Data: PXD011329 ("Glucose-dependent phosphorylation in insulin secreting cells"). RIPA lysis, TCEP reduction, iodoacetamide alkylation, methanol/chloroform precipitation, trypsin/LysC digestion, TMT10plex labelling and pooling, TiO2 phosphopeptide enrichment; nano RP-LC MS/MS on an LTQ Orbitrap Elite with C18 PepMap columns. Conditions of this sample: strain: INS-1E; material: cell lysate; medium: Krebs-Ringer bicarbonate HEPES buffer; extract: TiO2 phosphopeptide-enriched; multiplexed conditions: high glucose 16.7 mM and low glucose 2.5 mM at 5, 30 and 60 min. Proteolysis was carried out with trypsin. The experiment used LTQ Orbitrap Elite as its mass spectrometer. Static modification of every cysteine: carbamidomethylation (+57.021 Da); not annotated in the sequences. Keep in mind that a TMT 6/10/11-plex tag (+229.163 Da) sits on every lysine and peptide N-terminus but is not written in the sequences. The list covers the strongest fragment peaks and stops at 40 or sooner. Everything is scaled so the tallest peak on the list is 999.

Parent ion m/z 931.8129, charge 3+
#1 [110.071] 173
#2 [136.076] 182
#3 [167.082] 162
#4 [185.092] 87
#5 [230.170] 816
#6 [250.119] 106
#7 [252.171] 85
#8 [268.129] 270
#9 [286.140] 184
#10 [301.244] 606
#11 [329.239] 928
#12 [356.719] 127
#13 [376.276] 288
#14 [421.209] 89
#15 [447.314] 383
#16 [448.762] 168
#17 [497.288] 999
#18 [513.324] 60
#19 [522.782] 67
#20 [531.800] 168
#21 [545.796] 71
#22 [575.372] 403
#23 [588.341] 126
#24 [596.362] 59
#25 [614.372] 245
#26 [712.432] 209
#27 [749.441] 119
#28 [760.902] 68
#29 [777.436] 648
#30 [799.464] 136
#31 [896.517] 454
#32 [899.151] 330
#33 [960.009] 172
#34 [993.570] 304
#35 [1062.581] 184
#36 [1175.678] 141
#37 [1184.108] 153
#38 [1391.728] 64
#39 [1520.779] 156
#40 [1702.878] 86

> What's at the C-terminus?
Lysine, written K.

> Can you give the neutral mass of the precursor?
The m/z less the proton mass (1.00728), all multiplied by 3, is 2792.417 Da.

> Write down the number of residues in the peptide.
Its length is 21 residues.

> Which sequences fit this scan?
{"VPSTYPSTLSEELS(ph)PPSHQAK": 0.99}

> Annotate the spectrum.
y7 2+ (497.288) | b1 (329.239) | whole tag (230.170) | b5 (777.436) | a1 (301.244) | y6 (896.517) | y3 (575.372) | y2 (447.314) | p-H3PO4 3+ (899.151) | y7 (993.570) | y1 (376.276) | PST-H2O internal (268.129) | b4 (614.372) | y4 (712.432) | PST internal (286.140) | imm(Y) (136.076) | imm(H) (110.071) | y16-H3PO4 2+ (960.009) | y6 2+ (448.762) | y8-H3PO4 2+ (531.800) | PS-H2O internal (167.082) | b12 (1520.779) | y20-H3PO4 2+ (1184.108) | y9-H3PO4 (1175.678) | y5 (799.464) | y4 2+ (356.719) | y9-H3PO4 2+ (588.341) | a5 (749.441) | PS internal (185.092) | b14-H3PO4 (1702.878) | y12-H3PO4 2+ (760.902) | b11 (1391.728) | b3 (513.324) | b4-H2O (596.362)

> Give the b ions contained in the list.
b1, b3, b4, b5, b11 and b12.

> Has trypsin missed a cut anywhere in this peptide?
There are none.